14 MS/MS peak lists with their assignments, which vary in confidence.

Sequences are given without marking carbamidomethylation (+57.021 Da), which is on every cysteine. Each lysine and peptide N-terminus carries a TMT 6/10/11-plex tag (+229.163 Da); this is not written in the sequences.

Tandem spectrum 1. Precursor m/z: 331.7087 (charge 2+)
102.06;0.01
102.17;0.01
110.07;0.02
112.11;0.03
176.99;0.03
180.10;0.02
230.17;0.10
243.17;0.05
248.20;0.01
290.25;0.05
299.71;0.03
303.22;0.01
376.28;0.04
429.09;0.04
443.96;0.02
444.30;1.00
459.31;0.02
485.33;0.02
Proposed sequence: unassigned

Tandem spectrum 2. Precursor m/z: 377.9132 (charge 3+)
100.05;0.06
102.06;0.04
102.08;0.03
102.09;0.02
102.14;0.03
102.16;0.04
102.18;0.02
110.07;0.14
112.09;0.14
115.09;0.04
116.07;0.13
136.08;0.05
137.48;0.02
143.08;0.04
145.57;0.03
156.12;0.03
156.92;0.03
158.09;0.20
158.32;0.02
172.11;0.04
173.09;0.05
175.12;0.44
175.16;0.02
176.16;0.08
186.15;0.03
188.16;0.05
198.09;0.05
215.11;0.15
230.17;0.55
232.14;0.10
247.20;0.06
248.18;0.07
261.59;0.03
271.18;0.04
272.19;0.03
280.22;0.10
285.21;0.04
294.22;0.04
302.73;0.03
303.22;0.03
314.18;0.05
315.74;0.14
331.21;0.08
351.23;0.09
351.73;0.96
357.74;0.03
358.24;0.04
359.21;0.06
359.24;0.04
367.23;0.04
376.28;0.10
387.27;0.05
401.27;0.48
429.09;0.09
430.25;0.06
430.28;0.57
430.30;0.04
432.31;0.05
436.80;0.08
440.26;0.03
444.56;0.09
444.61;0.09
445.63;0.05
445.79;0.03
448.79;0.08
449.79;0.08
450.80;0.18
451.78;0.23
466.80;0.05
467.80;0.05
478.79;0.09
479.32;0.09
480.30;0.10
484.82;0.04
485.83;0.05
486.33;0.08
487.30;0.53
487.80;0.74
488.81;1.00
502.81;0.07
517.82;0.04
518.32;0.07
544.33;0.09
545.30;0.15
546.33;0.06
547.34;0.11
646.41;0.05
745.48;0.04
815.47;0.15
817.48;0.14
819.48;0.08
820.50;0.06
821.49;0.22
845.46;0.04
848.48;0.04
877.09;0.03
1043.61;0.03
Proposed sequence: not identified

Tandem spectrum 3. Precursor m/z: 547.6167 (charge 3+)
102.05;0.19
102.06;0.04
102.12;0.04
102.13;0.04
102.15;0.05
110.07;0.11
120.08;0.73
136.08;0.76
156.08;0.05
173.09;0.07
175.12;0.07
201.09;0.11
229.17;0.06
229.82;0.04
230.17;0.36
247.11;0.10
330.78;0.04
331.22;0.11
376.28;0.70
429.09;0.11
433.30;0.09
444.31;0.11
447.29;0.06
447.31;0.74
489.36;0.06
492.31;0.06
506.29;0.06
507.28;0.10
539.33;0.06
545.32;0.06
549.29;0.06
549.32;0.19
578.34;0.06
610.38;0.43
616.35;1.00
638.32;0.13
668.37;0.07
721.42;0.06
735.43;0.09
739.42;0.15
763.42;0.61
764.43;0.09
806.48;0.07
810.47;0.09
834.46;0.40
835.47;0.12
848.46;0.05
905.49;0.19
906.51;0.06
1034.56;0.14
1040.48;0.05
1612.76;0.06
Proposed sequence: no reliable match

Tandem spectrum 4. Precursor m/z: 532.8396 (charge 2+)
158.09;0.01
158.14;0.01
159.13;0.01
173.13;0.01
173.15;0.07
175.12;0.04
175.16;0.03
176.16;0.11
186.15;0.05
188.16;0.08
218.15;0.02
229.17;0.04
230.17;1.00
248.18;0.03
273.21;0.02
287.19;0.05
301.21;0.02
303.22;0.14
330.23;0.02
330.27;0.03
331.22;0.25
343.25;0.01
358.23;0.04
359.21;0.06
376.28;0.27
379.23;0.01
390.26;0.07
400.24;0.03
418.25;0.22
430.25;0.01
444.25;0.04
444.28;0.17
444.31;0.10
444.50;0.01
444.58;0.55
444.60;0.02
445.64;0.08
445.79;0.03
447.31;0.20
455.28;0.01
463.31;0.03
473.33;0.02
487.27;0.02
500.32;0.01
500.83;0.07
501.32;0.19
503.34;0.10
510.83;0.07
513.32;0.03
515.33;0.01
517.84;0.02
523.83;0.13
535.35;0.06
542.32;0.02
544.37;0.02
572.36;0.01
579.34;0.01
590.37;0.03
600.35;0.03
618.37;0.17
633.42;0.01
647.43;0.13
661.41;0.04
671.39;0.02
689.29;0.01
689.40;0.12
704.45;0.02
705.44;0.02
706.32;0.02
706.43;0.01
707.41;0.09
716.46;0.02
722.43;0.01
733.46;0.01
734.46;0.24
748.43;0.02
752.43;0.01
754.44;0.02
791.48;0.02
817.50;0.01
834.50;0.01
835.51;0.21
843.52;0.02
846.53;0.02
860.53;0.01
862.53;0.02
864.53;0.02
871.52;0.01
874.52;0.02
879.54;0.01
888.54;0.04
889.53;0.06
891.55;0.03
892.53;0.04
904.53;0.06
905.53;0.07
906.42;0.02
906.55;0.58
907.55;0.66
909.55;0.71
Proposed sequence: unknown

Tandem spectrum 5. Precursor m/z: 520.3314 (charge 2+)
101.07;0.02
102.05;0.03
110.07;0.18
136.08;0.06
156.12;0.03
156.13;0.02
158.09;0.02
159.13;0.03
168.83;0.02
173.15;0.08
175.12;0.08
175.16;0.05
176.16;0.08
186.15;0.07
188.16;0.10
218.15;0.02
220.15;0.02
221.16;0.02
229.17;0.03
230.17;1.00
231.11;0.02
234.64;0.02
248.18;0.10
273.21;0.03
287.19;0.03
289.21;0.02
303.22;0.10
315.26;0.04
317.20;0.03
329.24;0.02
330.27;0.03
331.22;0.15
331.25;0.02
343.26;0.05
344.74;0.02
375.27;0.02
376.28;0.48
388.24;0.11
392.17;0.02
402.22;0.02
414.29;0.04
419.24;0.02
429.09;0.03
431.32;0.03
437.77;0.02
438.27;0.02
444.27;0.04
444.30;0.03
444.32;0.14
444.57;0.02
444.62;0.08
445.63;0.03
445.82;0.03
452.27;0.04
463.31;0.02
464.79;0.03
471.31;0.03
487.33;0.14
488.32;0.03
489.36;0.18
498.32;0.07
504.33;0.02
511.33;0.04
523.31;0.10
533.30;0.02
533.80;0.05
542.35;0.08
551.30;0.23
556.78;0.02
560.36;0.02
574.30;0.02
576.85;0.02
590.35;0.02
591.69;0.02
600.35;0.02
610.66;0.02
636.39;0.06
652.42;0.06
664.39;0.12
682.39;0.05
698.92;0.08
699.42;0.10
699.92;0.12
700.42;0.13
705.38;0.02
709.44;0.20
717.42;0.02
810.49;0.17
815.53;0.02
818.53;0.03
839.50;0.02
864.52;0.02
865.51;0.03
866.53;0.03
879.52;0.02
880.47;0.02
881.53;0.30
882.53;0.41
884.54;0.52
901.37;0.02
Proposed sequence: unassigned

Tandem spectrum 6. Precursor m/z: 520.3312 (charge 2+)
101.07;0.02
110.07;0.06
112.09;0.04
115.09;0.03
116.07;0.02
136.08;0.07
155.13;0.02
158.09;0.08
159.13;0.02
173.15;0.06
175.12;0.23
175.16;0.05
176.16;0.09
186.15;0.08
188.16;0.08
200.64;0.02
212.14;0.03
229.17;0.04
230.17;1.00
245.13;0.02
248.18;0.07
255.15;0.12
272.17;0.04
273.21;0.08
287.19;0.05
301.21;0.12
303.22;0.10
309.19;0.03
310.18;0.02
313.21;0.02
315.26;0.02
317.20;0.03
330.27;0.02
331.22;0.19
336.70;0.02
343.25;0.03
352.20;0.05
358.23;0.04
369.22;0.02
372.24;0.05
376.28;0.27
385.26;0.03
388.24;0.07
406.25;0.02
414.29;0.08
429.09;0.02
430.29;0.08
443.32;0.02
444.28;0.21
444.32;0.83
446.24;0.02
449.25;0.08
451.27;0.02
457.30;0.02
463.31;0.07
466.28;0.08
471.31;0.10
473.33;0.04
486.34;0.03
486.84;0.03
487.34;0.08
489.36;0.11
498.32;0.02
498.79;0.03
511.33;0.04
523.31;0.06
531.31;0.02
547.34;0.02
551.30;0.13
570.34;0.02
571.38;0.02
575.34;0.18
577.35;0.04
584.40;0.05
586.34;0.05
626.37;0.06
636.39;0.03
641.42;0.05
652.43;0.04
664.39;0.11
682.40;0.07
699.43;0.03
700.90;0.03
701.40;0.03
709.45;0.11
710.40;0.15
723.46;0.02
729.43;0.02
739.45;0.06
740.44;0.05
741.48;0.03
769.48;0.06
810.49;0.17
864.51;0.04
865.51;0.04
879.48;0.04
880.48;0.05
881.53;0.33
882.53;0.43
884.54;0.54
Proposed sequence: unknown

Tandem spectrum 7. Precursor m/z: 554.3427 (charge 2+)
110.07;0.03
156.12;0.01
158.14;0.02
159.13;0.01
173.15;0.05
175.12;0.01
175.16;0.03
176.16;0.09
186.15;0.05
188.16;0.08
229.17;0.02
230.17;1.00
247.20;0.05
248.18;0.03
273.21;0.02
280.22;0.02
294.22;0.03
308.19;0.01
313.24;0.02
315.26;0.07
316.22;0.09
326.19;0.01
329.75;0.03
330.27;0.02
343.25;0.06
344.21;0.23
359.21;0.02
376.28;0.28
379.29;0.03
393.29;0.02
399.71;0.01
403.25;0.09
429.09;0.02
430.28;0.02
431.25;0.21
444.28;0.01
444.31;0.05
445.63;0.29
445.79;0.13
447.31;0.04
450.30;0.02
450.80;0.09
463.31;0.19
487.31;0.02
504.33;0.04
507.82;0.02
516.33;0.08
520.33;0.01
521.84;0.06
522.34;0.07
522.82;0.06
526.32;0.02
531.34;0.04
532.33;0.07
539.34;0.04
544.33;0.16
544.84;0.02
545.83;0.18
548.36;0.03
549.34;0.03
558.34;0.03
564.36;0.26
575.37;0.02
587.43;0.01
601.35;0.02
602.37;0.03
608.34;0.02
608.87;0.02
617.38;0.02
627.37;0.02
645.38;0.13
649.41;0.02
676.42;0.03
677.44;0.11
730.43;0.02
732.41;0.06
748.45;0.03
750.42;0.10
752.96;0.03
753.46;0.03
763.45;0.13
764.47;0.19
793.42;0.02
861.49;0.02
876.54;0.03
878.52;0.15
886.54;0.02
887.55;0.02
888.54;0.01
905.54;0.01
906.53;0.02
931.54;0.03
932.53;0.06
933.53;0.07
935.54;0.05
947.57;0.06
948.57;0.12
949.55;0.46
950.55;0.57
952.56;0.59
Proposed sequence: ISGASSK
Certainty: 65%
Peaks accounted for:
tag ion: 230.17
y1: 376.28
y2: 463.31
prec-NH3++: 545.83
b5: 645.38
a1: 315.26
y3-H2O: 532.33
b6: 732.41
b1: 343.25
b4: 558.34
b2: 430.28
a5: 617.38
b3: 487.31
b5-H2O: 627.37

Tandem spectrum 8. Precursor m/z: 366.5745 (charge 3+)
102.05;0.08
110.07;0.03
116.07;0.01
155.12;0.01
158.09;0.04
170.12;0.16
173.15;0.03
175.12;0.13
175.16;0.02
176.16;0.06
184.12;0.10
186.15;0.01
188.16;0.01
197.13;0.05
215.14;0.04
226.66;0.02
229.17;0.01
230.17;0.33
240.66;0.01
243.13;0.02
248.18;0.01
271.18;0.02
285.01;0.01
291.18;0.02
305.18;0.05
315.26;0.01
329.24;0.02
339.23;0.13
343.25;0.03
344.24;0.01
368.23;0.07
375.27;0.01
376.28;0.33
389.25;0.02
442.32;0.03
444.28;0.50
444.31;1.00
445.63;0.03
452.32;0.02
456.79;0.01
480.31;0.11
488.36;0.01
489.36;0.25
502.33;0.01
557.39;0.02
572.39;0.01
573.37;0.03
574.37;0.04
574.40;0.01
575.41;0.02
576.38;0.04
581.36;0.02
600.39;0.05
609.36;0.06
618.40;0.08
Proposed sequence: unknown

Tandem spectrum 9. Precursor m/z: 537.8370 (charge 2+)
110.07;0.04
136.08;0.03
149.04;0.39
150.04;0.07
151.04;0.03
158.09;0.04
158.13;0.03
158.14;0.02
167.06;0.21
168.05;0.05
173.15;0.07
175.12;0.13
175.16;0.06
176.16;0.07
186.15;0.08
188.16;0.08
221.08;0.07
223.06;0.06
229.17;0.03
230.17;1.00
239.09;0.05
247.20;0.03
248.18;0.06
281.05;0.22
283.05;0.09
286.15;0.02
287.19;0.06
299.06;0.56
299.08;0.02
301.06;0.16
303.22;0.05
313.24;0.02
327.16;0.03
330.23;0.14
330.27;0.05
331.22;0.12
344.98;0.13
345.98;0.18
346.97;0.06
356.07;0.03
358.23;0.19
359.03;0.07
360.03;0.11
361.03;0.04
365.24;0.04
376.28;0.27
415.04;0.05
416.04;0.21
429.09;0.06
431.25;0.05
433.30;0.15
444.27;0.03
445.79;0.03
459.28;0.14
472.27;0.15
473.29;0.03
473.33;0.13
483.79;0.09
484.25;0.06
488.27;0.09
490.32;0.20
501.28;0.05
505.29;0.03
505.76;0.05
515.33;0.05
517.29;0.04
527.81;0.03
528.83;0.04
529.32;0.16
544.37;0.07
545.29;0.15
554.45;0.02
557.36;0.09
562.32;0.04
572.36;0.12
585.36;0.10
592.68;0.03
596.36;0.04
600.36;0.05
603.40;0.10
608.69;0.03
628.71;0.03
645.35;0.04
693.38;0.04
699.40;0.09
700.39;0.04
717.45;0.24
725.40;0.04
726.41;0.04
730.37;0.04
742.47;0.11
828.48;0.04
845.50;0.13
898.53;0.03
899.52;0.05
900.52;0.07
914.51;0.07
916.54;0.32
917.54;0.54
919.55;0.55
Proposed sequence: AGGGLGGK
Certainty: 15%
Other candidates: AGGLGGGK, probability 10%
These differ by one swap of neighbours.
Peaks accounted for for the leading candidate:
tag ion: 230.17
y1: 376.28
y6: 717.45
y3: 490.32
b2: 358.23
prec-NH3++: 529.32
b4: 472.27
y2: 433.30
a2: 330.23
b5: 585.36
y4: 603.40
a5: 557.36
b7: 699.40
prec-H2O++: 528.83
a4: 444.27
y3-NH3: 473.29

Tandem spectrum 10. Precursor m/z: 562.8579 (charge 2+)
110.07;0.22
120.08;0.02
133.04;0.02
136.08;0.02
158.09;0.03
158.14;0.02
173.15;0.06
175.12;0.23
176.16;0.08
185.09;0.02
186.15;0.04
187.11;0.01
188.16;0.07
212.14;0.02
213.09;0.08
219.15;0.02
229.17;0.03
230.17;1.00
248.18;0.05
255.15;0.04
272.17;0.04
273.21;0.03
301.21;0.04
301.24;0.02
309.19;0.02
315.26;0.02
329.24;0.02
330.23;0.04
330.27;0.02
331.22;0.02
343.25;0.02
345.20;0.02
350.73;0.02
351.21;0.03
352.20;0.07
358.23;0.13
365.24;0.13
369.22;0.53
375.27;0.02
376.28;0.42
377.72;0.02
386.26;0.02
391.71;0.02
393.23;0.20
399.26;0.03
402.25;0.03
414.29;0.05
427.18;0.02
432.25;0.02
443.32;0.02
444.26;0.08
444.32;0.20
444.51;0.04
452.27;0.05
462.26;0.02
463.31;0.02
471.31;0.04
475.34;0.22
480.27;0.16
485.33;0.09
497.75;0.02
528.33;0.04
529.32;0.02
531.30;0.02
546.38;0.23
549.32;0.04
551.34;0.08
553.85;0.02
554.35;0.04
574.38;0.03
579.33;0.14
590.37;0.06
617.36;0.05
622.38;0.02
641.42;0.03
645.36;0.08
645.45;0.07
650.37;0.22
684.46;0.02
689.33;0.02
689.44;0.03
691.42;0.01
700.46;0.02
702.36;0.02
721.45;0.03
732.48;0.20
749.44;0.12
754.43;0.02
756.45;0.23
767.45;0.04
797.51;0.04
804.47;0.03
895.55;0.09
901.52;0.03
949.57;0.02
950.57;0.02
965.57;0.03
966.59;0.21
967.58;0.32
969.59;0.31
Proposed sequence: no reliable match

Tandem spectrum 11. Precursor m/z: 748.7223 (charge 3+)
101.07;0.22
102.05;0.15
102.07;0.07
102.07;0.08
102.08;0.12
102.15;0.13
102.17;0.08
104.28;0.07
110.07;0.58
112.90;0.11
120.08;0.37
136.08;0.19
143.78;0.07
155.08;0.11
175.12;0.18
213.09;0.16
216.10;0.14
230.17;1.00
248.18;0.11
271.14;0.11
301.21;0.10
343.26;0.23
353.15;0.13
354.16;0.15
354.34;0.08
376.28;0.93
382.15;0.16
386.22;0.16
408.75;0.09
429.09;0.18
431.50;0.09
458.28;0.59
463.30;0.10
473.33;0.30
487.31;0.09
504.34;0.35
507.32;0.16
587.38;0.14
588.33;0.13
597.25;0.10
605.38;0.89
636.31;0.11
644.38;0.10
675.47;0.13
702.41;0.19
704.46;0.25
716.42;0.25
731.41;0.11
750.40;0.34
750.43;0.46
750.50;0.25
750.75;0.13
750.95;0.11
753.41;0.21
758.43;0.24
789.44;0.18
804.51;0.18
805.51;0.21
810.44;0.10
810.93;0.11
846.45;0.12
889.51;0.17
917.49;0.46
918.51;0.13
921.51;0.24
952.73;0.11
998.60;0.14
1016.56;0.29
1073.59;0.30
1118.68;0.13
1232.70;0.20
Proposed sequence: no confident match

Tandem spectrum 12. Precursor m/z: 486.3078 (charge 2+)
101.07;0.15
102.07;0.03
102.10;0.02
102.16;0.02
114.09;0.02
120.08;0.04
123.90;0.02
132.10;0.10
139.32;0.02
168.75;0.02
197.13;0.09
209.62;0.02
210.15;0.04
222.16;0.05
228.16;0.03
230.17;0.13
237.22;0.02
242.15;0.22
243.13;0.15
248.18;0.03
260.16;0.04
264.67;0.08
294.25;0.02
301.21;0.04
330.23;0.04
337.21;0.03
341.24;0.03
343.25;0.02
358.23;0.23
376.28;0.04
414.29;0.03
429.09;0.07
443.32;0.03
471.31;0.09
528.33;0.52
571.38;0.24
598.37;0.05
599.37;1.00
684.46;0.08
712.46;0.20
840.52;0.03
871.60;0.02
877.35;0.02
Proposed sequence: QIGALQL
Certainty: 85%
Mods: only the fixed ones | Chemical formula: C41[13C]4H79N10[15N]O12
Peaks accounted for:
b4: 599.37
b3: 528.33
a4: 571.38
b1: 358.23
y2-H2O: 242.15
b5: 712.46
imm. Q: 101.07
y2-NH3: 243.13
tag ion: 230.17
y1: 132.10
b2: 471.31
a5: 684.46
a1: 330.23
y2: 260.16
a2: 443.32
b6: 840.52
y1-H2O: 114.09

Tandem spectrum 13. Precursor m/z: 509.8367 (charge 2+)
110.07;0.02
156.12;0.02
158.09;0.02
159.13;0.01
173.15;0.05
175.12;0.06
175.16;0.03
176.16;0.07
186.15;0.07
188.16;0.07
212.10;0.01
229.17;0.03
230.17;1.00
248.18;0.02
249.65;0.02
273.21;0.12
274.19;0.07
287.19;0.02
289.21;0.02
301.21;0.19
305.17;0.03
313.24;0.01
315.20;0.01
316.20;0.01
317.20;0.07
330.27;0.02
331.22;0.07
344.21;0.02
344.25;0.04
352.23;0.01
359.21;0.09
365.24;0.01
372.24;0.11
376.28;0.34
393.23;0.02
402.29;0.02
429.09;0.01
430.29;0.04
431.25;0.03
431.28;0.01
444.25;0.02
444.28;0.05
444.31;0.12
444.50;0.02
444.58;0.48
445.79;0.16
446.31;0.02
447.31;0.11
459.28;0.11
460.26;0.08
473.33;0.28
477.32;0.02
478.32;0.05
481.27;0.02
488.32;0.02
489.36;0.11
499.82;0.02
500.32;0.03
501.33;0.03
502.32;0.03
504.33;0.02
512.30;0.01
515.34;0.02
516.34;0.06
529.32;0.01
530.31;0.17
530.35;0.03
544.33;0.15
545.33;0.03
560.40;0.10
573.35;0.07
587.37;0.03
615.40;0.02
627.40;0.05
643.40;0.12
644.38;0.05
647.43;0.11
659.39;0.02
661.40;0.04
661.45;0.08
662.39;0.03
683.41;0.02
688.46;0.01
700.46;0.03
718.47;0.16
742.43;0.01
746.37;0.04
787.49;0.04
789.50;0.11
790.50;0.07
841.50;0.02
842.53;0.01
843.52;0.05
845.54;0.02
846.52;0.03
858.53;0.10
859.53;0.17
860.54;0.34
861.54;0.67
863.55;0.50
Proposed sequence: unknown

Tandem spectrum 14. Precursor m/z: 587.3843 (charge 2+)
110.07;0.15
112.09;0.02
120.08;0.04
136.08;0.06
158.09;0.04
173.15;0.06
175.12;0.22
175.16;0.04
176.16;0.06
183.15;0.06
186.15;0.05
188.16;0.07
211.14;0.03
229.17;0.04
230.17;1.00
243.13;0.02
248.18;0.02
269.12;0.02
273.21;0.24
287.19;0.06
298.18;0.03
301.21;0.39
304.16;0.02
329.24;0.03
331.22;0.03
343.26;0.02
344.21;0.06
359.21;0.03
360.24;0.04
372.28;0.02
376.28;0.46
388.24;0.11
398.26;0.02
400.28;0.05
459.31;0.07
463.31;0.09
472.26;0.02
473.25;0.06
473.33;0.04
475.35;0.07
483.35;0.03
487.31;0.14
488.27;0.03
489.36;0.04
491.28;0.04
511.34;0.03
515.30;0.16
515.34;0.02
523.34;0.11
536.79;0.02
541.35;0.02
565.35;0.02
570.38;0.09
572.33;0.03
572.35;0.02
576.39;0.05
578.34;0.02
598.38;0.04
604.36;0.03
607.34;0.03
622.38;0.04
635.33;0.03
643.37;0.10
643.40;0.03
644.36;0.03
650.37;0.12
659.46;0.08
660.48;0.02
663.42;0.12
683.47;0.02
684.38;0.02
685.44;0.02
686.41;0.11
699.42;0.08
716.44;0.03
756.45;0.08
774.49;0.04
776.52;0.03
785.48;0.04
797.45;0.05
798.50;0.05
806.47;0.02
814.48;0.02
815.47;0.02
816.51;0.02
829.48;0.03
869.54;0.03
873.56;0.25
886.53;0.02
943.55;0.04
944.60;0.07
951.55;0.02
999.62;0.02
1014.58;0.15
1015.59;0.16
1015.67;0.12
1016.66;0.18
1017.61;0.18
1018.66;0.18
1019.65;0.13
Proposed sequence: APISLSK
Certainty: 55%
Other candidates: APLSISK, probability 15%
These differ only by I and L, which have the same mass.
Peaks accounted for for the leading candidate:
tag ion: 230.17
y1: 376.28
b1: 301.21
y6: 873.56
a1: 273.21
y4: 663.42
a4: 570.38
y2: 463.31
b6: 798.50
y3: 576.39
b4: 598.38
internal-PIS: 298.18
b3: 511.34
a3: 483.35
b2: 398.26

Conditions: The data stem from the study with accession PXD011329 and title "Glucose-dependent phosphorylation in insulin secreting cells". Source organism: Rattus norvegicus. The study asks how glucose stimulation changes protein phosphorylation and kinase activity over time in insulin-secreting rat beta-cells. INS-1E cells were exposed to high glucose (16.7 mM) or kept at low glucose (2.5 mM) for 5, 30 and 60 min. Samples were TMT10plex-multiplexed, so each run holds several conditions, and both phospho-enriched and non-enriched fractions were analysed. RIPA lysis, TCEP reduction, iodoacetamide alkylation, methanol/chloroform precipitation, trypsin/LysC digestion, TMT10plex labelling and pooling, TiO2 phosphopeptide enrichment; nano RP-LC MS/MS on an LTQ Orbitrap Elite with C18 PepMap columns. The proteins had been digested by trypsin. The measurements were made on LTQ Orbitrap Elite.